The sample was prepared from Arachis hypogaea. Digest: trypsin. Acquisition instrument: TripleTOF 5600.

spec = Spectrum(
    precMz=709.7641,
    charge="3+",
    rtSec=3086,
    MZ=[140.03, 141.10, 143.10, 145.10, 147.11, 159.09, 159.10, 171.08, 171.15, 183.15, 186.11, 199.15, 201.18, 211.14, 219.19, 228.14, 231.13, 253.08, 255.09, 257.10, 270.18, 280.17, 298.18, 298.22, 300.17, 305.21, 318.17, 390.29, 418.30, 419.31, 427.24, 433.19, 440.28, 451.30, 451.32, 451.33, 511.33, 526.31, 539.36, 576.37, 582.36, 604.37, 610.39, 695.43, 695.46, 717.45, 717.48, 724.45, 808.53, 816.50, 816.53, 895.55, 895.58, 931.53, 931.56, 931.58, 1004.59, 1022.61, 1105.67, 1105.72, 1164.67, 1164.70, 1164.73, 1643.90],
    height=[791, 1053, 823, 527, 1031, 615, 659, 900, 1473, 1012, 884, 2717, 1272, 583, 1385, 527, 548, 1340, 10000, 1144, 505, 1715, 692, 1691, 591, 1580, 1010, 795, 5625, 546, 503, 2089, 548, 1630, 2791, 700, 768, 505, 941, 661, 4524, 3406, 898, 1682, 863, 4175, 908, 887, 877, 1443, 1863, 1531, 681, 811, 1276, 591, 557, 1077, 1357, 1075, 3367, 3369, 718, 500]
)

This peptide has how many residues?
The peptide is 19 residues long.

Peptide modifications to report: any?
Yes, the peptide has an iTRAQ 8-plex tag on K19.

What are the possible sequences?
{"VVVLGAAGGIGQPLSLLMK[+304.2054]": "almost certain"}

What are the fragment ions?
a2 at 171.15; b2 at 199.15; internal GGI at 228.14; internal VLG at 270.18; internal PLS-H2O at 280.17; internal PLS at 298.18; b3 at 298.22; whole tag at 305.21; y1 at 451.32; b6 at 539.36; y2 at 582.36; b7 at 610.39; y3 at 695.43; y4 at 808.53; y5 at 895.55; b12-H2O at 1004.59; b12 at 1022.61

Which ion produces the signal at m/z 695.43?
The peak at m/z 695.43 comes from y3, that is, the last 3 residues (LMK), charge 1+.

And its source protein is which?
Malate dehydrogenase (Ahy_B03g066347, A0A445A3S6), residues 36 to 54 (shared; other genes: 1).